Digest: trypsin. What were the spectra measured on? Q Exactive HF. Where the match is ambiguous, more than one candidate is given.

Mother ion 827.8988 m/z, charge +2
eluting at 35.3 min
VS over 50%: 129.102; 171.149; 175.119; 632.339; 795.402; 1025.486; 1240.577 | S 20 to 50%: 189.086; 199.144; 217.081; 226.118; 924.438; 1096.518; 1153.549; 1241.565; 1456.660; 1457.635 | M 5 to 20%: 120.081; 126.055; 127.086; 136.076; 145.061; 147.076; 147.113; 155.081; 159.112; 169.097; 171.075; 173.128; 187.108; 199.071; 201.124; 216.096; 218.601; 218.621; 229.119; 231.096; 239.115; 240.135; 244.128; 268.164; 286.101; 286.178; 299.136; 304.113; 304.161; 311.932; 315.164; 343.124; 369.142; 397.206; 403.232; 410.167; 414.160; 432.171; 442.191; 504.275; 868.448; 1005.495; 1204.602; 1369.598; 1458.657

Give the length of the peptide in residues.
16 residues long.

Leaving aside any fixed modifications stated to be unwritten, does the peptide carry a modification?
No modification to report.

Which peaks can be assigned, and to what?
| m/z | ion |
|---|---|
| 175.119 | y1 |
| 304.161 | y2 |
| 403.232 | y3 |
| 504.275 | y4 |
| 632.339 | y6 |
| 795.402 | y7 |
| 924.438 | y8 |
| 1025.486 | y9 |
| 1096.518 | y10 |
| 1153.549 | y11 |
| 1240.577 | y12 |
| 1369.598 | y13 |
| 1456.660 | y14 |
| 199.144 | b2 |
| 286.178 | b3 |
| 268.164 | b3-H2O |
| 397.206 | b4-H2O |
| 171.149 | a2 |
| 145.061 | internal SG |
| 159.112 | internal VS-CO |
| 169.097 | internal VS-H2O |
| 173.128 | internal TV-CO |
| 187.108 | internal VS |
| 189.086 | internal SE-CO |
| 199.071 | internal SE-H2O |
| 201.124 | internal TV |
| 216.096 | internal SGA |
| 217.081 | internal SE |
| 229.119 | internal VE |
| 231.096 | internal TE |
| 286.101 | internal SES-H2O |
| 304.113 | internal SES |
| 136.076 | immonium Y |

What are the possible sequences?
VVSESGATEYGATVER
P(correct): 99%
Also possible: none found

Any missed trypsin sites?
It has none.

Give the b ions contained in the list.
b2 and b3.

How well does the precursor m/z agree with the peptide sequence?
Taking 827.8996 as the calculated m/z, the error equals -0.9 ppm.